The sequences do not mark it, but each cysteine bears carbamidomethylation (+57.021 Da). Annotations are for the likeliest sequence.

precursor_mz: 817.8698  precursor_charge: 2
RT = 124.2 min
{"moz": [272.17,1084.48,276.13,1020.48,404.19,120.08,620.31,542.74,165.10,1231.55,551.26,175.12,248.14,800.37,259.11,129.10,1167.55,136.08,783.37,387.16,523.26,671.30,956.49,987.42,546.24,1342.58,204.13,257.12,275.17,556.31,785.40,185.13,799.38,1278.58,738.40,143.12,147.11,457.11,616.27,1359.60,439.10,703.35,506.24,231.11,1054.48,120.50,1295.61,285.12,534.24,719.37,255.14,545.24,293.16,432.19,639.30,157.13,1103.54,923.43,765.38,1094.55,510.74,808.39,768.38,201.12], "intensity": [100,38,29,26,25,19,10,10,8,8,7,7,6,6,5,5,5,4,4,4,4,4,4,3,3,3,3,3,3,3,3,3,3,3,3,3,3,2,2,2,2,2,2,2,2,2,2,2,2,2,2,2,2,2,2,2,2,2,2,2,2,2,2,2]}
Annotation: 120.08 [Imm-F], 129.10 [y1-H2O], 136.08 [Imm-Y], 147.11 [y1], 204.13 [y2], 248.14 [a2], 257.12 [internal-QQ], 259.11 [b2-NH3], 275.17 [y3], 276.13 [b2], 387.16 [b3-NH3], 404.19 [b3], 510.74 [y10-CH4SO++], 523.26 [a4], 534.24 [b4-NH3], 542.74 [y10++], 551.26 [b4], 556.31 [y6-CH4SO], 616.27 [y11++], 620.31 [y6], 671.30 [y12-H2O++], 719.37 [y7-CH4SO], 783.37 [y7], 923.43 [y9-CH4SO], 987.42 [y9], 1020.48 [y10-CH4SO], 1084.48 [y10], 1167.55 [y11-CH4SO], 1231.55 [y11], 1295.61 [y12-CH4SO], 1359.60 [y12]
Possible peptides:
1) FQQFPGM[Oxidation]YPTM[Oxidation]AGK (very high, 99%)
Molecular formula: C74H107N17O21S2
Mass error: -1.1 ppm
Explained intensity: 57%
Bonds covered: 9 of 13
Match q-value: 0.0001

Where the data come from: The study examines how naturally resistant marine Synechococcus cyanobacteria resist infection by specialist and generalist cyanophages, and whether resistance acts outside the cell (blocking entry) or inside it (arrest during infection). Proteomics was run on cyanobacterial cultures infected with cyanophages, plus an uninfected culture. Enzyme: trypsin. Tandem mass spectra were obtained on Q Exactive by means of HCD fragmentation.